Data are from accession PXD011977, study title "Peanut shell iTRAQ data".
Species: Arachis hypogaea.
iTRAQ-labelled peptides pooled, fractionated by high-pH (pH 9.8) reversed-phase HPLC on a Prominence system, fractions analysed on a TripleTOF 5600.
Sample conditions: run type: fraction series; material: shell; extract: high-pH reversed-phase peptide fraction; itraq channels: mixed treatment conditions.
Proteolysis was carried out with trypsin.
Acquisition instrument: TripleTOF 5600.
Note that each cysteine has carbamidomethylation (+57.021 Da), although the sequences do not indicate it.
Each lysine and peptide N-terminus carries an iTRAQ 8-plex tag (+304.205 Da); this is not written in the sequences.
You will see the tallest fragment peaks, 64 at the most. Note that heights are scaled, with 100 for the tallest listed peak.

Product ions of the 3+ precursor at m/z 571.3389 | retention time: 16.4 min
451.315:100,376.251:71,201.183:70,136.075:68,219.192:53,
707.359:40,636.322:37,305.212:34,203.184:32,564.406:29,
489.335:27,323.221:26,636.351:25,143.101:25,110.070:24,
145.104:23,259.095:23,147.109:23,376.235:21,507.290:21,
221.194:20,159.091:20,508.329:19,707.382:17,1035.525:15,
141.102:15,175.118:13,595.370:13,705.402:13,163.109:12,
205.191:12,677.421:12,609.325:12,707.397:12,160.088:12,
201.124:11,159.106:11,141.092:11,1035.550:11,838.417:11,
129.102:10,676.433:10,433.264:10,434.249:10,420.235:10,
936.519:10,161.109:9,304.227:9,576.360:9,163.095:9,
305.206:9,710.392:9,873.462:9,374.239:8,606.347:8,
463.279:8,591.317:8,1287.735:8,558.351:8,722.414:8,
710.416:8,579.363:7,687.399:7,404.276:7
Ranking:
1) ALSETGGDIIK - 99%
Modifications: only the fixed ones | Elemental formula: C61[13C]14H130N18[15N]2O24 | Monoisotopic mass: 1710.9977 Da | Precursor mass error: -1.7 ppm | Intensity explained: 25% | Bonds covered: 7 of 10 | Neutral mass: 1710.995 Da | Order not fixed by the main ion series: T5-D8
Annotated peaks: 451.315: y1, 564.406: y2, 376.251: b1, 489.335: b2, 576.360: b3, 705.402: b4, 1035.525: b8, 558.351: b3-H2O, 687.399: b4-H2O, 305.212: whole tag